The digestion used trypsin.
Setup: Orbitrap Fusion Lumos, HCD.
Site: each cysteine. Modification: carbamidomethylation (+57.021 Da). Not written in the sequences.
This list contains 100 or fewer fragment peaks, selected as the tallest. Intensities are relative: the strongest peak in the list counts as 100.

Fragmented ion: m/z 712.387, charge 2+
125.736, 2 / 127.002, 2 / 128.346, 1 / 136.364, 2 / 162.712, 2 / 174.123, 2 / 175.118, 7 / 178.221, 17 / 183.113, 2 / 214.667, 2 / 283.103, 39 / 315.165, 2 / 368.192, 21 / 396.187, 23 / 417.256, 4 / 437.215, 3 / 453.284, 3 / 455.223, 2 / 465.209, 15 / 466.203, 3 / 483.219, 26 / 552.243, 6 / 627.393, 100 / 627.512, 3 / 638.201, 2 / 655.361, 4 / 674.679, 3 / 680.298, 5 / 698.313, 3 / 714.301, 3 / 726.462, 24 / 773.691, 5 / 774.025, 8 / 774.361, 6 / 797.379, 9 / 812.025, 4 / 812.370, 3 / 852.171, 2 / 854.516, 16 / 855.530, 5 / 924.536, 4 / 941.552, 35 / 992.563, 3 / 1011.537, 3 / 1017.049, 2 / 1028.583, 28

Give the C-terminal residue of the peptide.
R, that is, arginine.

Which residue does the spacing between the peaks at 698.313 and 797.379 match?
gap=99.066; residue=valine (V); residue mass=99.068

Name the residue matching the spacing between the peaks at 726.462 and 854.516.
Subtraction gives 128.054, which matches the residue mass of glutamine (Q) (128.059).

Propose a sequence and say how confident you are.
1) [Gln->pyro-Glu]-QGNLSSQVPLK[GG]R, probability 99%

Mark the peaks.
627.393 y4; 283.103 b3; 941.552 y7; 1028.583 y8; 483.219 b5; 726.462 y5; 396.187 b4; 368.192 a4; 854.516 y6; 465.209 b5-H2O; 797.379 b8; 175.118 y1; 552.243 b6-H2O; 680.298 b7-H2O; 417.256 y2; 453.284 internal PLK[GG]; 698.313 b7; 315.165 internal NLS; 455.223 a5

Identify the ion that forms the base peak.
At m/z 627.393: y4, corresponding to the last 4 residues (PLKR), charge 1+.

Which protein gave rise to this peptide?
DNA-dependent protein kinase catalytic subunit (PRKDC, P78527), residues 3148 to 3159.

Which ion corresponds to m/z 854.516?
m/z: 854.516 | Ion: y6 | Description: the last 6 residues (QVPLKR), charge 1+